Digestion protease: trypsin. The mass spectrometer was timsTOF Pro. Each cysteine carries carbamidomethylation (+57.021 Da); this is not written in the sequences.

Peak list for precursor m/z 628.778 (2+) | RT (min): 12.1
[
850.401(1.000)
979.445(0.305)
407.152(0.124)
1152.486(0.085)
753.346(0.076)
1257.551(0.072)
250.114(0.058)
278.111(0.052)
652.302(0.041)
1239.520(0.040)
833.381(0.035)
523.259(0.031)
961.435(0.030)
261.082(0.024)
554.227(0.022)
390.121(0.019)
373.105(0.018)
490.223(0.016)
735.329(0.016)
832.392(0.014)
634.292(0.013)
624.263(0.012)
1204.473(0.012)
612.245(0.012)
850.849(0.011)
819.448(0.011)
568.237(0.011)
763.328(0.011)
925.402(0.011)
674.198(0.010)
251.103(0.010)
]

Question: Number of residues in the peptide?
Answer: 10 residues long.

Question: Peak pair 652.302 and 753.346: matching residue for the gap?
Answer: Here the gap is 101.044, a match for threonine (T) with its residue mass of 101.048.

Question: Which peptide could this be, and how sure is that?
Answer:
- NYEPTENAYR | near certain

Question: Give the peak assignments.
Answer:
| m/z | ion |
|---|---|
| 250.114 | a2 |
| 261.082 | b2-NH3 |
| 278.111 | b2 |
| 390.121 | b3-NH3 |
| 407.152 | b3 |
| 490.223 | y8++ |
| 523.259 | y4 |
| 634.292 | y5-H2O |
| 652.302 | y5 |
| 735.329 | y6-H2O |
| 753.346 | y6 |
| 832.392 | y7-H2O |
| 833.381 | y7-NH3 |
| 850.401 | y7 |
| 961.435 | y8-H2O |
| 979.445 | y8 |